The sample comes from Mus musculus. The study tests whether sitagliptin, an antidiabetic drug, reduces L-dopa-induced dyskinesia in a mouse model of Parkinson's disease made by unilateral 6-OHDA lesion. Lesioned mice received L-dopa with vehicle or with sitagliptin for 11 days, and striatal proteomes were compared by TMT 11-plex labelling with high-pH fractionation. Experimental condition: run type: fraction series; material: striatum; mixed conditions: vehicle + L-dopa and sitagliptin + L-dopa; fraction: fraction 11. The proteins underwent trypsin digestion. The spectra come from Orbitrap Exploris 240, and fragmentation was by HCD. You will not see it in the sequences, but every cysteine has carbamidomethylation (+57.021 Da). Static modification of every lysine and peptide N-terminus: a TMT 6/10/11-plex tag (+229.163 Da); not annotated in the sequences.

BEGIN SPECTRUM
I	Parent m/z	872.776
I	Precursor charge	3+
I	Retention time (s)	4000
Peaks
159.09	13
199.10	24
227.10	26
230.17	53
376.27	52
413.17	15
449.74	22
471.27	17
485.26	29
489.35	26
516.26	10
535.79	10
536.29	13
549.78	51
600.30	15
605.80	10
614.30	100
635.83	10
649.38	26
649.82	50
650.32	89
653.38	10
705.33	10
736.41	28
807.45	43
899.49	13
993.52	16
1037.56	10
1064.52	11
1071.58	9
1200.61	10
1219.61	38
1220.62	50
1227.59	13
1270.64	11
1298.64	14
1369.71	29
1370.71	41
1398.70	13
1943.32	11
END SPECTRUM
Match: DRASPAAAEEAVPEWASCLK
Est. probability: 0.99
Close rivals: nothing close
Monoisotopic mass: 2615.3419 Da | Cleavages seen: 12 of 19 | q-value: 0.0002 | Protein match: Synaptopodin (Synpo, Q8CC35) | Residues: 669-688 | Order not fixed by the main ion series: D1-A7, P13-E14
Fragment ions: 159.09 imm. W, 199.10 PE-CO internal, 227.10 PE internal, 230.17 whole tag, 376.27 y1+, 413.17 PEW internal, 449.74 b7++, 485.26 b8++, 489.35 y2+, 549.78 b9++, 614.30 b10++, 649.38 y3+, 649.82 b11++, 736.41 y4+, 807.45 y5+, 993.52 y6+, 1219.61 y8+, 1220.62 y8+ iso1, 1227.59 b10+, 1270.64 a11+, 1298.64 b11+